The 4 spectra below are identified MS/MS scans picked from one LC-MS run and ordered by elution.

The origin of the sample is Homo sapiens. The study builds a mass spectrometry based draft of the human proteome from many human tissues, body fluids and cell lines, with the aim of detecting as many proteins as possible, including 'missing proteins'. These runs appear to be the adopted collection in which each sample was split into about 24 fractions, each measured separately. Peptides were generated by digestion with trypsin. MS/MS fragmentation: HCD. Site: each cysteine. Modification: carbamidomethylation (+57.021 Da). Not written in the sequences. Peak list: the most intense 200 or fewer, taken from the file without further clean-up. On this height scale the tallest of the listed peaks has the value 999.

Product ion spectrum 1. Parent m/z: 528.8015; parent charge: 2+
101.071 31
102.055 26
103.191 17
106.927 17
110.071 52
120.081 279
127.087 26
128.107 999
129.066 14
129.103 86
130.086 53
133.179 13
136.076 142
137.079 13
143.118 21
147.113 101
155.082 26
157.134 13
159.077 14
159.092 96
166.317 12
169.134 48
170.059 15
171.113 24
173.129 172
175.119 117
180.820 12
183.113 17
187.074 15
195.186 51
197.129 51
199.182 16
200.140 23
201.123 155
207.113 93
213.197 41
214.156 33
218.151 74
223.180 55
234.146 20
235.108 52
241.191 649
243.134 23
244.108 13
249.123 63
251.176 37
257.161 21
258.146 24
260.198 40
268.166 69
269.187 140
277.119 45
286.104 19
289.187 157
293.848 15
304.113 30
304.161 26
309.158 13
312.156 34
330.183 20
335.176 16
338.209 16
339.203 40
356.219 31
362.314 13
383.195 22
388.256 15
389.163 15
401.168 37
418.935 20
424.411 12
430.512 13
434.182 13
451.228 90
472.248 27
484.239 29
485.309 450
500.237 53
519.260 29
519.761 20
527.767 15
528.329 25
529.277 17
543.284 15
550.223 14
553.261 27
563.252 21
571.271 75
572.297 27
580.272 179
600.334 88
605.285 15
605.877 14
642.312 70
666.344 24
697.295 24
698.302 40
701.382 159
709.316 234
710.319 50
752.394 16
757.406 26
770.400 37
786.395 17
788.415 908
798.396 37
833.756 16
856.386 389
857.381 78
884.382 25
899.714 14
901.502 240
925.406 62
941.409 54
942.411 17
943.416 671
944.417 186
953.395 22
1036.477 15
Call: (ac)-LLSTDPVAAK 0.99
Matched intensity: 51%; Cleavages seen: 9 of 9; Observed mass: 1055.588 Da
Fragment annotation:
mz,ion
147.113,y1
218.151,y2
289.187,y3
388.256,y4
485.309,y5
600.334,y6
701.382,y7
788.415,y8
901.502,y9
269.187,b2
356.219,b3
572.297,b5
129.103,y1-H2O
130.086,y1-NH3
200.140,y2-H2O
201.123,y2-NH3
770.400,y8-H2O
251.176,b2-H2O
338.209,b3-H2O
128.107,a1
241.191,a2
143.118,VA-CO internal
169.134,PV-CO internal
171.113,VA internal
197.129,PV internal
268.166,PVA internal
286.104,STD-H2O internal
304.113,STD internal
312.156,DPV internal
339.203,PVAA internal
383.195,DPVA internal
401.168,STDP internal

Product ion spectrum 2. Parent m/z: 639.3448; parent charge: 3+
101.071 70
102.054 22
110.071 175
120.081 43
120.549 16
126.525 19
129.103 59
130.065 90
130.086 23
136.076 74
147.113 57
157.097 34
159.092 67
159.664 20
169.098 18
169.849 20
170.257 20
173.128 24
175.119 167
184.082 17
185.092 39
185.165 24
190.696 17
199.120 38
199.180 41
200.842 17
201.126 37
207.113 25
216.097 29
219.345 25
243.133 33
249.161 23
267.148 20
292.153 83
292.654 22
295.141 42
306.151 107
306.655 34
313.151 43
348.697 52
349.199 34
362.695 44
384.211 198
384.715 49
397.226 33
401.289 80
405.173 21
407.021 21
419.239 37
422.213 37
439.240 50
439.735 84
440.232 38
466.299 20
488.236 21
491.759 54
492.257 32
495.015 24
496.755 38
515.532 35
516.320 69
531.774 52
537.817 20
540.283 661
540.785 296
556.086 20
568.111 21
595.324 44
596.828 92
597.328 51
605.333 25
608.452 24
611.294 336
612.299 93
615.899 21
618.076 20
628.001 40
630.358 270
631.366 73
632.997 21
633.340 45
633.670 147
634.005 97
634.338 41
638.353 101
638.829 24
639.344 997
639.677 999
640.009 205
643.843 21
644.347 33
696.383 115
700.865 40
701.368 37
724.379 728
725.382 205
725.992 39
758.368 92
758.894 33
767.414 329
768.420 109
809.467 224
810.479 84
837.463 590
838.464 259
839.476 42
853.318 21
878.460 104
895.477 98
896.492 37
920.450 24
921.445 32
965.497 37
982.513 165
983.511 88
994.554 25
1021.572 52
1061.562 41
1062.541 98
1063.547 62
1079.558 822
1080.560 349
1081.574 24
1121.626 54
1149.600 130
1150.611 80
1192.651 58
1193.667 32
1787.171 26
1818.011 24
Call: (ac)-REPWLLPSQHNDIIR 0.99
Matched intensity: 84%; Cleavages seen: 11 of 14; Observed mass: 1915.013 Da
Fragment annotation:
mz,ion
175.119,y1
401.289,y3
516.320,y4
630.358,y5
767.414,y6
384.211,y6(2+)
895.477,y7
982.513,y8
491.759,y8(2+)
1079.558,y9
540.283,y9(2+)
1192.651,y10
596.828,y10(2+)
199.120,b1
611.294,b4
306.151,b4(2+)
724.379,b5
362.695,b5(2+)
837.463,b6
419.239,b6(2+)
1149.600,b9
643.843,b10(2+)
700.865,b11(2+)
758.368,b12(2+)
878.460,y7-NH3
439.240,y7-H2O(2+)
439.735,y7-NH3(2+)
965.497,y8-NH3
1061.562,y9-H2O
1062.541,y9-NH3
531.774,y9-NH3(2+)
397.226,a3
696.383,a5
809.467,a6
633.340,precursor-H2O(3+)
633.670,precursor-NH3(3+)
639.344,precursor(3+)
157.097,PS-CO internal
185.092,PS internal
216.097,SQ internal
295.141,PSQ-H2O internal
313.151,PSQ internal
101.071,Imm-Q
102.054,Imm-E
110.071,Imm-H
159.092,Imm-W
306.655,b4(2+) iso1
384.715,y6(2+) iso1
492.257,y8(2+) iso1
540.785,y9(2+) iso1
597.328,y10(2+) iso1
612.299,b4 iso1
631.366,y5 iso1
634.005,precursor-NH3(3+) iso1
634.338,precursor-NH3(3+) iso2
639.677,precursor(3+) iso1
640.009,precursor(3+) iso2
644.347,b10(2+) iso1
701.368,b11(2+) iso1
725.382,b5 iso1
768.420,y6 iso1
838.464,b6 iso1
983.511,y8 iso1
1063.547,y9-NH3 iso1
1080.560,y9 iso1
1150.611,b9 iso1

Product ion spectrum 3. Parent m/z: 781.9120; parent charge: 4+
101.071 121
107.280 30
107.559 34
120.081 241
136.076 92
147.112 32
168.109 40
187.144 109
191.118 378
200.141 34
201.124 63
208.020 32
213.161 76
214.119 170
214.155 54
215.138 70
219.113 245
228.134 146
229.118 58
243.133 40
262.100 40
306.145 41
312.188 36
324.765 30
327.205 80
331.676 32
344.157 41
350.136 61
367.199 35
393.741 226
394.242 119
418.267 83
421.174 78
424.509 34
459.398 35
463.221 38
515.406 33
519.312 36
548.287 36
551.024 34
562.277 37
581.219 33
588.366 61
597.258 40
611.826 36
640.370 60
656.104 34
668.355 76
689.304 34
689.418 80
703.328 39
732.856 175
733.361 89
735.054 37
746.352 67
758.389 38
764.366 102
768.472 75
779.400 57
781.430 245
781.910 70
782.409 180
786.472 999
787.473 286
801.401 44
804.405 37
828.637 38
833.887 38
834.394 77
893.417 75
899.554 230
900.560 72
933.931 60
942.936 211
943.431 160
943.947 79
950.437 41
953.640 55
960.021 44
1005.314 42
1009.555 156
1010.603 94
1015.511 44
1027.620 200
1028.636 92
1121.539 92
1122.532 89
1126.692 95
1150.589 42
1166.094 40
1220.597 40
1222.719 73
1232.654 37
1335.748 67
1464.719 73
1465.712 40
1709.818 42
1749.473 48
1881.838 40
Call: AFSDPFVEAEKSNLAYDIVQLPTGLTGIK selected as M+1 0.90
Matched intensity: 60%; Cleavages seen: 14 of 28; Observed mass: 3123.619 Da (M+1 peak)
Fragment annotation:
mz,ion
147.112,y1
418.267,y4
588.366,y6
689.418,y7
786.472,y8
393.741,y8(2+)
899.554,y9
1027.620,y10
1126.692,y11
219.113,b2
306.145,b3
421.174,b4
764.366,b7
893.417,b8
942.936,b17(2+)
201.124,y4-NH3(2+)
768.472,y8-H2O
1010.603,y10-NH3
1222.719,y12-NH3
746.352,b7-H2O
703.328,b13-NH3(2+)
933.931,b17-H2O(2+)
191.118,a2
187.144,LT-CO internal
200.141,NL-CO internal
213.161,IV internal
215.138,LT internal
228.134,NL internal
229.118,VE internal
350.136,FSD internal
463.221,LAYD internal
101.071,Imm-Q
120.081,Imm-F
136.076,Imm-Y
394.242,y8(2+) iso1
787.473,y8 iso1
900.560,y9 iso1
943.431,b17(2+) iso1

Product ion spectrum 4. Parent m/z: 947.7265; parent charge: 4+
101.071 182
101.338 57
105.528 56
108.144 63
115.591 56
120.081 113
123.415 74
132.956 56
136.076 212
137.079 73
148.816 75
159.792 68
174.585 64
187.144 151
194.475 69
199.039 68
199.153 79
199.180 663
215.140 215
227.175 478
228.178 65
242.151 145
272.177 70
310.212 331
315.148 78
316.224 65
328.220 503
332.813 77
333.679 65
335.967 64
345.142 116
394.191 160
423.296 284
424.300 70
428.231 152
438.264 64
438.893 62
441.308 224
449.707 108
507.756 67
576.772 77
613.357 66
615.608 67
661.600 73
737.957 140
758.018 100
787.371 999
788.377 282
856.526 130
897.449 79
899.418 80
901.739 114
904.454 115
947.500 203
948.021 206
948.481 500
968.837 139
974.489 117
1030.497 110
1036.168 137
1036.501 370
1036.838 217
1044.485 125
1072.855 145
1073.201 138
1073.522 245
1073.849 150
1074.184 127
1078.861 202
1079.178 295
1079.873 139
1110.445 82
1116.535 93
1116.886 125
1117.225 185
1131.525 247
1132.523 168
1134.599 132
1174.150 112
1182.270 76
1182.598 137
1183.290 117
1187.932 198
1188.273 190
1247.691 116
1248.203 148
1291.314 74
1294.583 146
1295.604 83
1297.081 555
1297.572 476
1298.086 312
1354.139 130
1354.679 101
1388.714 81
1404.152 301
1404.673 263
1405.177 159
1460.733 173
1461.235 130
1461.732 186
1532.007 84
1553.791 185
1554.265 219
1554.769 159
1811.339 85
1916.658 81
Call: ILTILQWLTLPDHERPSVYAFYSEQPDFSGHK 0.90
Matched intensity: 56%; Cleavages seen: 14 of 31; Observed mass: 3786.877 Da
Fragment annotation:
mz,ion
428.231,y4
787.371,y7
394.191,y7(2+)
1044.485,y9
1131.525,y10
1294.583,y11
1297.081,y22(2+)
1404.152,y24(2+)
1460.733,y25(2+)
1036.168,y26(3+)
1078.861,y27(3+)
1116.535,y28(3+)
1187.932,y30(3+)
227.175,b2
328.220,b3
441.308,b4
1174.150,b20(2+)
1247.691,b21(2+)
449.707,y8-NH3(2+)
310.212,b3-H2O
423.296,b4-H2O
199.180,a2
187.144,LT-CO internal
215.140,LT internal
242.151,LQ internal
315.148,QW internal
345.142,SEQ internal
101.071,Imm-Q
120.081,Imm-F
136.076,Imm-Y
228.178,b2 iso1
424.300,b4-H2O iso1
788.377,y7 iso1
1036.501,y26(3+) iso1
1036.838,y26(3+) iso2
1132.523,y10 iso1
1188.273,y30(3+) iso1
1248.203,b21(2+) iso1
1297.572,y22(2+) iso1
1461.235,y25(2+) iso1
1461.732,y25(2+) iso2